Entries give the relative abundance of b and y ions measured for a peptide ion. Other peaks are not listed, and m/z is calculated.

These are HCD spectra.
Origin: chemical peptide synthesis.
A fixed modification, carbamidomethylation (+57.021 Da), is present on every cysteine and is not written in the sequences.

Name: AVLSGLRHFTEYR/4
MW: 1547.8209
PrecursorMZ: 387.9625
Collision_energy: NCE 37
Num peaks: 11
171.113 21 b2
175.119 100 y1
338.182 74 y2
426.704 8 y6^2
467.225 11 y3
568.273 25 y4
589.807 18 y9^2
633.323 56 y10^2
689.865 7 y11^2
715.341 26 y5
852.400 29 y6

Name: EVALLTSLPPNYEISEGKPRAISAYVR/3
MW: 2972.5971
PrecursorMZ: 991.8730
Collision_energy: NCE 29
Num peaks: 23
175.119 2 y1
229.118 3 b2
300.155 9 b3
413.239 7 b4
468.275 1 y8^2
526.324 4 b5
609.359 4 y11^2
627.371 2 b6
714.403 2 b7
717.397 1 y13^2
773.939 2 y14^2
779.441 2 y7
827.487 1 b8
838.460 1 y15^2
977.013 1 y17^2
1025.539 5 y18^2
1074.066 100 y19^2
1130.608 9 y20^2
1174.124 12 y21^2
1217.711 1 y11
1224.648 19 y22^2
1281.190 9 y23^2
1337.732 2 y24^2

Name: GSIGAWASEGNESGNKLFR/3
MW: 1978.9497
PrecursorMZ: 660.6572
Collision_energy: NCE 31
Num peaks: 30
145.061 4 b2
175.119 16 y1
258.145 2 b3
315.166 6 b4
322.187 11 y2
386.203 11 b5
411.235 4 y7^2
435.271 10 y3
475.756 2 y8^2
532.778 4 y9^2
561.289 26 y10^2
563.366 3 y4
572.283 5 b6
625.810 17 y11^2
643.320 3 b7
669.326 72 y12^2
677.409 2 y5
704.844 100 y13^2
734.431 11 y6
797.884 86 y14^2
821.463 19 y7
833.403 26 y15^2
861.913 80 y16^2
918.455 4 y17^2
950.505 9 y8
1064.548 6 y9
1121.570 21 y10
1250.612 5 y11
1337.644 17 y12
1408.682 5 y13

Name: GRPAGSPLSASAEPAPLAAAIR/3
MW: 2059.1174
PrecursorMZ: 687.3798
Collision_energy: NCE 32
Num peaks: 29
175.119 6 y1
312.167 5 b7^2
356.229 19 y7^2
359.240 2 y3
368.709 5 b8^2
412.225 7 b9^2
430.277 4 y4
439.241 2 b5
440.274 5 y9^2
447.743 4 b10^2
491.259 6 b11^2
501.314 9 y5
526.273 7 b6
526.778 3 b12^2
614.398 3 y6
711.451 31 y7
736.410 15 b8
782.488 6 y8
823.442 7 b9
879.541 100 y9
894.479 9 b10
981.511 6 b11
1008.584 14 y10
1052.548 7 b12
1079.621 6 y11
1166.653 5 y12
1181.591 19 b13
1324.722 1 y14
1349.681 2 b15

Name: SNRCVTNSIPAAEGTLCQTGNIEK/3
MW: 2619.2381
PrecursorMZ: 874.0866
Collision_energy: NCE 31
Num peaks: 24
147.113 10 y1
276.155 12 y2
389.239 5 y3
460.206 14 b8^2
560.304 17 y5
617.282 8 b5
661.352 16 y6
718.330 8 b6
789.410 9 y7
794.885 25 y15^2
832.373 9 b7
919.405 49 b8
949.441 37 y8
1002.489 5 y19^2
1032.489 100 b9
1062.525 14 y9
1163.573 8 y10
1200.579 6 b11
1220.594 20 y11
1271.616 6 b12
1349.637 9 y12
1420.674 7 y13
1491.711 5 y14
1588.764 21 y15

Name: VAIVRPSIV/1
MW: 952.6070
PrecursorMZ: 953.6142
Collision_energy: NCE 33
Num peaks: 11
171.113 16 b2
231.170 5 y2
284.197 58 b3
383.265 14 b4
415.255 44 y4
539.366 100 b5
571.356 8 y5
636.419 5 b6
670.425 4 y6
836.535 22 b8
854.546 95 y8

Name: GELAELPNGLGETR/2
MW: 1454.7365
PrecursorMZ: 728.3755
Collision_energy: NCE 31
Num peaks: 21
175.119 2 y1
187.071 11 b2
276.167 6 y2
300.155 19 b3
371.193 7 b4
405.209 1 y3
422.220 6 y8^2
462.231 5 y4
478.762 2 y9^2
500.235 8 b5
575.315 1 y5
613.319 3 b6
632.336 3 y6
710.372 1 b7
746.379 3 y7
843.432 100 y8
881.436 1 b9
956.516 23 y9
1085.559 17 y10
1156.596 11 y11
1269.680 2 y12

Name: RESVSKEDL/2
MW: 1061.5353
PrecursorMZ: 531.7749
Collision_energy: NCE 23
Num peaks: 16
132.102 3 y1
247.129 9 y2
286.151 1 b2
344.193 1 b6^2
373.183 1 b3
376.171 6 y3
408.714 39 b7^2
466.228 100 b8^2
472.251 9 b4
504.266 3 y4
559.283 8 b5
591.298 4 y5
687.378 24 b6
777.399 1 y7
816.421 10 b7
906.441 1 y8

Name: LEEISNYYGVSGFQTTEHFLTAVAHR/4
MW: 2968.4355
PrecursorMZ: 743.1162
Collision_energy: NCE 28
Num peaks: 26
175.119 7 y1
185.112 4 y5^3
243.134 28 b2
372.177 20 b3
383.215 4 y3
482.283 8 y4
485.261 6 b4
553.320 4 y5
572.293 8 b5
572.294 8 y15^3
601.304 12 y16^3
634.327 6 y17^3
654.368 19 y6
691.862 17 y12^2
707.689 9 y19^3
755.892 14 y13^2
829.426 16 y14^2
849.399 24 b7
857.937 53 y15^2
901.453 100 y16^2
909.777 8 y24^3
914.521 7 y8
950.987 14 y17^2
979.498 73 y18^2
1061.029 16 y19^2
1069.484 11 b9